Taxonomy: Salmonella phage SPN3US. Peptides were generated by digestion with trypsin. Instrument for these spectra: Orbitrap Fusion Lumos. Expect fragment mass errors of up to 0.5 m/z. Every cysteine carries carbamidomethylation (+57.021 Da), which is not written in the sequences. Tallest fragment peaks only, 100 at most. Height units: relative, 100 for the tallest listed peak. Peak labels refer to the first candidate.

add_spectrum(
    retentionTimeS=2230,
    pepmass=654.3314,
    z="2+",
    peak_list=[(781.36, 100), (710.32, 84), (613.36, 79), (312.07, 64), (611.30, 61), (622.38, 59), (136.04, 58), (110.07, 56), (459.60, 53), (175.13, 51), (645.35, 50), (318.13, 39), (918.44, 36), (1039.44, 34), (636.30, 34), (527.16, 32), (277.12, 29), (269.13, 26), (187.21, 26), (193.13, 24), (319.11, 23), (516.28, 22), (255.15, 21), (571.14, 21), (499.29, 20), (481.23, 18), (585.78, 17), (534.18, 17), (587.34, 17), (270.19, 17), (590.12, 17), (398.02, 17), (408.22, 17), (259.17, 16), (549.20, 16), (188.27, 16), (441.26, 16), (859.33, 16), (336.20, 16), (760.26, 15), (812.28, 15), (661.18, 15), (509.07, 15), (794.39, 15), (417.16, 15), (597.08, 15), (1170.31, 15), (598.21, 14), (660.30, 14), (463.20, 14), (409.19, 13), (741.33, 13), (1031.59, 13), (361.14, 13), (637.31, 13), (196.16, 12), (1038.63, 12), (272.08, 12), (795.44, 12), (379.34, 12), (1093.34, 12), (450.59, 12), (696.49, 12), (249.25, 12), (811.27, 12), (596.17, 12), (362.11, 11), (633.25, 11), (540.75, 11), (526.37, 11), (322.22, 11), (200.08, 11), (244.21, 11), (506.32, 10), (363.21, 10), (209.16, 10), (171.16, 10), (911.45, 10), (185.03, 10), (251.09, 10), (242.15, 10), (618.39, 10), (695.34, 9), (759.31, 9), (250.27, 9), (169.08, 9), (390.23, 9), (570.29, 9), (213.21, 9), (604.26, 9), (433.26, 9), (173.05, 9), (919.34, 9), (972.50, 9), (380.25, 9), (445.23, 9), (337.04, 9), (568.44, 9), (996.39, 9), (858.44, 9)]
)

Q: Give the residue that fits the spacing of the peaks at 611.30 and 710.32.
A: The observed gap, 99.02, agrees with the residue mass of valine (V), 99.07.

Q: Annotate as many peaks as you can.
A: y1 at 175.13, y2 at 312.07, y3 at 441.26, y5 at 611.30, y6 at 710.32, y7 at 781.36, y8 at 918.44, y8²⁺ at 459.60, y9 at 1031.59, y9²⁺ at 516.28, b2 at 277.12, b3 at 390.23, b4 at 527.16, b9 at 996.39, b4-H2O at 509.07, precursor-H2O²⁺ at 645.35, H immonium at 110.07, y8 isotope at 919.34

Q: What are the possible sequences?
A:
- EM(+15.99)LHAVGLEHR (99%)

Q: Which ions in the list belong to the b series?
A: b2, b3, b4 and b9.

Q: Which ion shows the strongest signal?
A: The peak at m/z 781.36 belongs to y7, i.e. the last 7 residues (AVGLEHR), charge 1+.

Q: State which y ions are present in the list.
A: y1, y2, y3, y5, y6, y7, y8 and y9.